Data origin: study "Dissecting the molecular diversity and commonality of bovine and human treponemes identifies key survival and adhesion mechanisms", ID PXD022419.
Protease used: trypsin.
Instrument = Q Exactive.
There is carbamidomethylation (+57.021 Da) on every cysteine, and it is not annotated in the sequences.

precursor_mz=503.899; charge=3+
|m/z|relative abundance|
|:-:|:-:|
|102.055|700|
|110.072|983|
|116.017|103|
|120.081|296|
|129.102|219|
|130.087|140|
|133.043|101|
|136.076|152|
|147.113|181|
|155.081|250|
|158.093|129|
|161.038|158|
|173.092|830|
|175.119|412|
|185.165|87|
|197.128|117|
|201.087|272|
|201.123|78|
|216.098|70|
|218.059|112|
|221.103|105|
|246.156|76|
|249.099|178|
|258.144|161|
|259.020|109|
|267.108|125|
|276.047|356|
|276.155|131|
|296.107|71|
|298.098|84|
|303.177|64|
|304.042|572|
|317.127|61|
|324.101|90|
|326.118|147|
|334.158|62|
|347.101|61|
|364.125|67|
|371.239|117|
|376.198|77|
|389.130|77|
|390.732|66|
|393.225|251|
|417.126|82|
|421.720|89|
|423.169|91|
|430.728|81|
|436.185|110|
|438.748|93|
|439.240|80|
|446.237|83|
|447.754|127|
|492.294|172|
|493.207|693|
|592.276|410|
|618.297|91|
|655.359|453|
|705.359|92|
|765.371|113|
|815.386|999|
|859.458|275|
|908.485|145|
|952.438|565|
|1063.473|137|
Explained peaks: 175.12: y1 | 246.16: y2 | 393.23: y3 | 492.29: y4 | 655.36: y5 | 815.39: y6 | 952.44: y7 | 201.09: b2 | 158.09: y1-17 | 376.20: y3-17 | 1063.47: y8-18 | 173.09: a2 | 249.10: int. EH-18 | 267.11: int. EH | 296.11: int. CY-28 | 298.10: int. HC | 324.10: int. CY | 423.17: int. CYV | 102.06: imm. E | 110.07: imm. H | 120.08: imm. F | 133.04: imm. C(cam) | 136.08: imm. Y
ID: AELDEHCYVFAR [near certain]
Mods: only the fixed ones
Explained intensity: 54%
Bonds covered: 8 of 11
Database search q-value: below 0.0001
Protein match: Peptidase T (pepT, A0A0B7GVF1)
Precursor neutral mass: 1508.675 Da
Order taken from the database: A1-E2, L3-E5